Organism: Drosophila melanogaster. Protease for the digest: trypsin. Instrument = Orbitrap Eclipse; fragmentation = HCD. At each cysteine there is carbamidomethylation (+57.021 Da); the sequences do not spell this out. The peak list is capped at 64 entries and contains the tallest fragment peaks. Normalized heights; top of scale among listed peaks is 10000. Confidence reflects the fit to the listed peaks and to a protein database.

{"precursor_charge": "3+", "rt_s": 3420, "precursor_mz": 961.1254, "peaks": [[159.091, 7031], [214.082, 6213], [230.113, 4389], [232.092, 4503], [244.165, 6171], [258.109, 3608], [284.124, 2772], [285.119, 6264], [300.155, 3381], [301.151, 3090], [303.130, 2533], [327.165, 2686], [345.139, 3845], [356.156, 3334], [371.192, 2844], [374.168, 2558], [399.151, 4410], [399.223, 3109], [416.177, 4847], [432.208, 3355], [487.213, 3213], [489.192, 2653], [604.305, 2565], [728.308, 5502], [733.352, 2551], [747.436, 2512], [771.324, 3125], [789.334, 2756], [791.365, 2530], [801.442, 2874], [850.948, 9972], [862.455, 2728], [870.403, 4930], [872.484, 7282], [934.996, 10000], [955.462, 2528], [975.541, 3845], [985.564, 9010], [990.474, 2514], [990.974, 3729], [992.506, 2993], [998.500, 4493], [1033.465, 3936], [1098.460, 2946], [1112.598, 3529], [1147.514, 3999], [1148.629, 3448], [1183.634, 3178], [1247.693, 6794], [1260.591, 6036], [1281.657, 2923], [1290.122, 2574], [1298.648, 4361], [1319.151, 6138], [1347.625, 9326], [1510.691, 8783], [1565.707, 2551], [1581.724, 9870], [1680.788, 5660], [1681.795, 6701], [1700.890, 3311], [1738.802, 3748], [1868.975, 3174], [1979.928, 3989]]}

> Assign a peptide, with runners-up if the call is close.
SGSAADTQAIADIVAYSLNYHENQTNK
Match probability: 99%

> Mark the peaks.
m/z 1581.724: y13
m/z 1347.625: y11
m/z 1510.691: y12
m/z 1681.795: y14 13C
m/z 285.119: b4-H2O
m/z 214.082: b3-H2O
m/z 1260.591: y10
m/z 1680.788: y14
m/z 870.403: y7
m/z 416.177: int(ADTQ)
m/z 232.092: b3
m/z 230.113: int(SAA)
m/z 1147.514: y9
m/z 1979.928: y17
m/z 1033.465: y8
m/z 345.139: int(DTQ)
m/z 990.974: y17++ 13C
m/z 258.109: int(AAD)
m/z 300.155: int(IAD)
m/z 356.156: b5-H2O
m/z 771.324: b9-H2O
m/z 399.223: int(ADIV)
m/z 301.151: int(TQA)
m/z 371.192: int(AIAD)
m/z 789.334: b9
m/z 489.192: b6
m/z 1290.122: y23++
m/z 604.305: y5
m/z 374.168: b5
m/z 733.352: y6
m/z 303.130: b4
m/z 791.365: y13++
m/z 990.474: y17++
Looks chimeric with: KGSITSVQAIYVPADDLTDPAPATTFAHLDATTVLSR, 4+, precursor 961.50. Ions: y7 747.436, b8 801.442, y8 862.455, b9 872.484, y9 975.541, b10 985.564, y10 1112.598, b11 1148.629, y11 1183.634, b12 1247.693, y16 1700.890, y18 1868.975